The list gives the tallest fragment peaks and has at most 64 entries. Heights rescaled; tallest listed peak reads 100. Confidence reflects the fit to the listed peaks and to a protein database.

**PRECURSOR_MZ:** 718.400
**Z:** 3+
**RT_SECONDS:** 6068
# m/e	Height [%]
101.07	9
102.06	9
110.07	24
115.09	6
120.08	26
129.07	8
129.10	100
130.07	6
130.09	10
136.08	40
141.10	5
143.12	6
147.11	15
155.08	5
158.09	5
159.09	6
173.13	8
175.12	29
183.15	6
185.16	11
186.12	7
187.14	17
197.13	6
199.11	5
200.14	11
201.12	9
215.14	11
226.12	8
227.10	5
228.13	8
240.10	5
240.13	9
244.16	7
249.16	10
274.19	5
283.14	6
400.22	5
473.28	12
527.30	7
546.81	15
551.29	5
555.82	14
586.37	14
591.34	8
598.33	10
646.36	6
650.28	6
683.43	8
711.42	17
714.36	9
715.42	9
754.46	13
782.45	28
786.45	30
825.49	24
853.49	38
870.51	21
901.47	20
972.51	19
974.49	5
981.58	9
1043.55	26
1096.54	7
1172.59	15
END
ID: RLQEALAAKEAADAELGQLR (highly likely)
Calculated monoisotopic mass: 2152.1600 Da; Explained intensity: 45%; Protein: Golgin subfamily A member 3 (GOLGA3, Q08378); Residues: 1009-1028; Measured neutral mass: 2152.178 Da; Stretches of unproven order: R1-E4, G17-L19
Fragment matches: [(101.07, "imm Q"), (102.06, "imm E"), (158.09, "y1-17"), (175.12, "y1"), (400.22, "int. AAKE"), (473.28, "y4"), (527.30, "b4"), (546.81, "b10-18(2+)"), (555.82, "b10(2+)"), (586.37, "y5"), (591.34, "b11(2+)"), (598.33, "b5"), (711.42, "b6"), (715.42, "y6"), (754.46, "a7"), (782.45, "b7"), (786.45, "y7"), (825.49, "a8"), (853.49, "b8"), (901.47, "y8"), (972.51, "y9"), (981.58, "b9"), (1043.55, "y10"), (1172.59, "y11")]

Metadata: The sample material stems from Homo sapiens. Sample details: material: primary fibroblasts; treatment: untreated control; extract: cytoplasmic fraction; method: LC-MS/MS data-dependent, Q Exactive, label-free. The protein sample was treated with trypsin for digestion. Ions fragmented via HCD.